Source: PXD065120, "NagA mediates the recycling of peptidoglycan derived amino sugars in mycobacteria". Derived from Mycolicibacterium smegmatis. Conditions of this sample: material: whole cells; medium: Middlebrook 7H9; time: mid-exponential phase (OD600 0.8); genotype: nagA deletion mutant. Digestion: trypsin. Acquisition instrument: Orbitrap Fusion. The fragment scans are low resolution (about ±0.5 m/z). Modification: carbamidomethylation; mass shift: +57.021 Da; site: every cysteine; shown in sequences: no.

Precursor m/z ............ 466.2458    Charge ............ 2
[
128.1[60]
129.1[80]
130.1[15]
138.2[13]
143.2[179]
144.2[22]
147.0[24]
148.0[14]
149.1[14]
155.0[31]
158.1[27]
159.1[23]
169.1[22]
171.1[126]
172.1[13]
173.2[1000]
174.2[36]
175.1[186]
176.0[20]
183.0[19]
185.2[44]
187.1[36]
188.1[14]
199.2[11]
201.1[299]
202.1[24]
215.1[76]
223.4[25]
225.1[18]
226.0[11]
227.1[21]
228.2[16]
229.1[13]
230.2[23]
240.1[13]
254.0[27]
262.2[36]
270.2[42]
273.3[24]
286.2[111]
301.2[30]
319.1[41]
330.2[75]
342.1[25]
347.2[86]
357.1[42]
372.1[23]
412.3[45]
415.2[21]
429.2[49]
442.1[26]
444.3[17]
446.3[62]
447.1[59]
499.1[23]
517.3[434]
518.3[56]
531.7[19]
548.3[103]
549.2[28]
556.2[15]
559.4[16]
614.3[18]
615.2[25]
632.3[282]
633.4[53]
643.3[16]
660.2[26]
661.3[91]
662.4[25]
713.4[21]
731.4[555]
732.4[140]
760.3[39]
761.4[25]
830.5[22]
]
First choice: TVVDAVGDR (99%)
PTMs: none
Molecular formula: C38H66N12O15
Precursor error: -0.0 ppm
Matched intensity: 62%
Backbone bonds with an ion: 7 of 8
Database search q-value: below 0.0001
Protein's organism: Mycolicibacterium smegmatis
Stretches of unproven order: G7-D8
Assigned peaks:
y1 175.1
y3 347.2
y4 446.3
y5 517.3
y6 632.3
y7 731.4
y8 830.5
b2 201.1
b4 415.2
y1-NH3 158.1
y3-NH3 330.2
y4-NH3 429.2
y7-H2O 713.4
a2 173.2
y5 iso1 518.3
y6 iso1 633.4
y7 iso1 732.4